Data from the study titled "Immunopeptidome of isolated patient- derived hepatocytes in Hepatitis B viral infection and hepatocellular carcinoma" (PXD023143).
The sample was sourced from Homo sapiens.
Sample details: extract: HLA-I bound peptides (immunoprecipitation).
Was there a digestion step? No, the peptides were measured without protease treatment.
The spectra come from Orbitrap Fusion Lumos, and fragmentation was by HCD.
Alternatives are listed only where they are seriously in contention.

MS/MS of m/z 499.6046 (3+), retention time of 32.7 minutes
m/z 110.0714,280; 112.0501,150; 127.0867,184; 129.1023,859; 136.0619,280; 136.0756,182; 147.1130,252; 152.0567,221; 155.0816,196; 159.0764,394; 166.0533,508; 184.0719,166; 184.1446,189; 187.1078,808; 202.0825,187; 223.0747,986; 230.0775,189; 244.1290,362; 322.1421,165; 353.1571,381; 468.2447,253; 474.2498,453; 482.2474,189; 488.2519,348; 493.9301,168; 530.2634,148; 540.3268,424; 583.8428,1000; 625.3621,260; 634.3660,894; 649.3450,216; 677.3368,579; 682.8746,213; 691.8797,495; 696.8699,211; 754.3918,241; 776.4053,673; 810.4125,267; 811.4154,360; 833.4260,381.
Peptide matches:
- NDTSGEYKKTLLK (90%)
Modified residues: none
Explained intensity: 35%
Bond coverage: 5 of 12
From protein: Annexin A6 (ANXA6, P08133)
Residues: 307-319
Order not fixed by the main ion series: G5-L12
Fragment assignments: 129.1023 = y1-H2O; 136.0756 = imm. Y; 147.1130 = y1; 202.0825 = a2; 230.0775 = b2; 493.9301 = parent-NH3+++; 540.3268 = y9++; 583.8428 = y10++; 625.3621 = y11-H2O++; 634.3660 = y11++; 682.8746 = y12-H2O++; 691.8797 = y12++